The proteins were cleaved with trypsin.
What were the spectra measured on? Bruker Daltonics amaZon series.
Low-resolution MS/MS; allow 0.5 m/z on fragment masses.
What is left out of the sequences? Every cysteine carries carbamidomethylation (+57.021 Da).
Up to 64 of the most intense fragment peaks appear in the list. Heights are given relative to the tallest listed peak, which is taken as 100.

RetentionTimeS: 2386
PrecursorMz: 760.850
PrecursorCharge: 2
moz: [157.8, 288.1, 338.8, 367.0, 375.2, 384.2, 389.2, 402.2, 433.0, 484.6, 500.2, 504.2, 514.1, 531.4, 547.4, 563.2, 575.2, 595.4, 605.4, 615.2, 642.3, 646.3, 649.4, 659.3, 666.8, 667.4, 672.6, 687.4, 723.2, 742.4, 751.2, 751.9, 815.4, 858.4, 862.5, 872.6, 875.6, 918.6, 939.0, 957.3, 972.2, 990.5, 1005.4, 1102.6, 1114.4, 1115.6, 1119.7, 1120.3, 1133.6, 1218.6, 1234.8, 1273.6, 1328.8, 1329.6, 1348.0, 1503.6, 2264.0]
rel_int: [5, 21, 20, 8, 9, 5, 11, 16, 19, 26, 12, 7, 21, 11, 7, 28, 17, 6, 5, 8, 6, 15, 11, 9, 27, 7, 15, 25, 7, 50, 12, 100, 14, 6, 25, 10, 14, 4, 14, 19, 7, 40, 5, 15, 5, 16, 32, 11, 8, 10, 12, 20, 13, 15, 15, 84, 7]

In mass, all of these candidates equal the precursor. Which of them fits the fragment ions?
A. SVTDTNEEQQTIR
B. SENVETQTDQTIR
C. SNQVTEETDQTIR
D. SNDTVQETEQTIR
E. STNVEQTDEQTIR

E, which is STNVEQTDEQTIR. Matched b and y ions stand at 4 for A, 4 for B, 5 for C, 4 for D and 12 for E.

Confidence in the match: 0.99
Explained peaks: 751.9 = precursor-H2O++; 742.4 = b7-H2O; 990.5 = y8; 1119.7 = y9; 666.8 = y11++; 862.5 = y7; 514.1 = b5-NH3; 288.1 = y2; 1115.6 = b10-NH3; 402.2 = b4; 1102.6 = y9-NH3; 646.3 = y5; 1329.6 = b12-NH3; 875.6 = b8; 500.2 = y4-NH3; 531.4 = b5; 389.2 = y3; 1218.6 = y10; 659.3 = b6; 642.3 = b6-NH3; 858.4 = b8-NH3; 384.2 = b4-H2O; 1114.4 = b10-H2O